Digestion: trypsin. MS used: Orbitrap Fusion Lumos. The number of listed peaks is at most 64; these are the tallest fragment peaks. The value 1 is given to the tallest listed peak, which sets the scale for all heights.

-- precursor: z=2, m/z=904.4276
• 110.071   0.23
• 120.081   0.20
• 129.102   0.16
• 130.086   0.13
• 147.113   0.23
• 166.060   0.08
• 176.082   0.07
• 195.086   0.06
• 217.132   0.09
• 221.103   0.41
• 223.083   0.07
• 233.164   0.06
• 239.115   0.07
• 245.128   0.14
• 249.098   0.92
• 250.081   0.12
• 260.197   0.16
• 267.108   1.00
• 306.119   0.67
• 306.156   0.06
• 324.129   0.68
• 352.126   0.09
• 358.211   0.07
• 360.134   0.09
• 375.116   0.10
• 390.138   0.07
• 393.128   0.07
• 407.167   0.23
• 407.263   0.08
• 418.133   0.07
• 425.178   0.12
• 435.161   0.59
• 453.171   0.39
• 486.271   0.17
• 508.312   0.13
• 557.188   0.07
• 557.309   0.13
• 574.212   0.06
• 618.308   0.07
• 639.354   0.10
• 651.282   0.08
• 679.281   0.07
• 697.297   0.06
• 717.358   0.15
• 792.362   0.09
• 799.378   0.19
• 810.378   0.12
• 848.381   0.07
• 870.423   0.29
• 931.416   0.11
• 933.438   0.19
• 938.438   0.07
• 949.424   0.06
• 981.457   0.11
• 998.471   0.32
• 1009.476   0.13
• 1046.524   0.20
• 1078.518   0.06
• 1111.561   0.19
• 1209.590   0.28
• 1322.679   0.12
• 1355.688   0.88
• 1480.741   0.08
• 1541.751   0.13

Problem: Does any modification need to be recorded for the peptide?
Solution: Yes. Modification list: carbamidomethylation on C10.

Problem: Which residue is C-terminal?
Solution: Lysine, i.e. K.

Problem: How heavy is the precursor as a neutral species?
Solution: Result 1806.841 Da; calc: (m/z − 1.00728) × 2.

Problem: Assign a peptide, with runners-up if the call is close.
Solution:
1) EHGEPFIQAC[Carbamidomethyl]MTFLK	high

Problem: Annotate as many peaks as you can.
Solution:
- 110.071: immonium H
- 120.081: immonium F
- 129.102: y1-H2O
- 130.086: y1-NH3
- 147.113: y1
- 195.086: int(HG)
- 217.132: int(PF-CO)
- 239.115: a2
- 245.128: int(PF)
- 249.098: b2-H2O
- 260.197: y2
- 267.108: b2
- 306.119: b3-H2O
- 324.129: b3
- 358.211: int(PFI)
- 360.134: int(QAC[Carbamidomethyl])
- 375.116: int(C[Carbamidomethyl]MT-H2O)
- 393.128: int(C[Carbamidomethyl]MT)
- 407.263: y3
- 425.178: a4
- 435.161: b4-H2O
- 453.171: b4
- 486.271: int(PFIQ)
- 508.312: y4
- 557.309: int(PFIQA)
- 639.354: y5
- 679.281: b6-H2O
- 697.297: b6
- 792.362: b7-H2O
- 799.378: y6
- 810.378: b7
- 870.423: y7
- 938.438: b8
- 981.457: y8-NH3
- 998.471: y8
- 1009.476: b9
- 1111.561: y9
- 1355.688: y11
- 1541.751: y13

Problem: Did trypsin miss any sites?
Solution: There are none.

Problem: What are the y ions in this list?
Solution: y1, y2, y3, y4, y5, y6, y7, y8, y9, y11 and y13.